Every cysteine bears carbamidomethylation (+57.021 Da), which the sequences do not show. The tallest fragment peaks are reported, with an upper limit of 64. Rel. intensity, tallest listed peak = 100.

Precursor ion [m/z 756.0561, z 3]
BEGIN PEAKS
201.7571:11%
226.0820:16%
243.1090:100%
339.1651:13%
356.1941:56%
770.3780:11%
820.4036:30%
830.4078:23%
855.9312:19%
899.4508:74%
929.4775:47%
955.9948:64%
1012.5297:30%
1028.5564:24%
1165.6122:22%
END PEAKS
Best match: NQIISATTSNAHVVLQNDNAR [90%]
Monoisotopic mass: 2265.1462 Da
Error: +0.1 ppm
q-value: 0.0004
What each peak is: 226.0820 -> b2-NH3; 243.1090 -> b2; 339.1651 -> b3-NH3; 356.1941 -> b3; 820.4036 -> y15++; 830.4078 -> y7; 855.9312 -> y16++; 899.4508 -> y17++; 929.4775 -> y8; 955.9948 -> y18++; 1012.5297 -> y19++; 1028.5564 -> y9; 1165.6122 -> y10

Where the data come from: The digesting enzyme was trypsin. MS2 spectra: HCD, acquired on Orbitrap Exploris 480.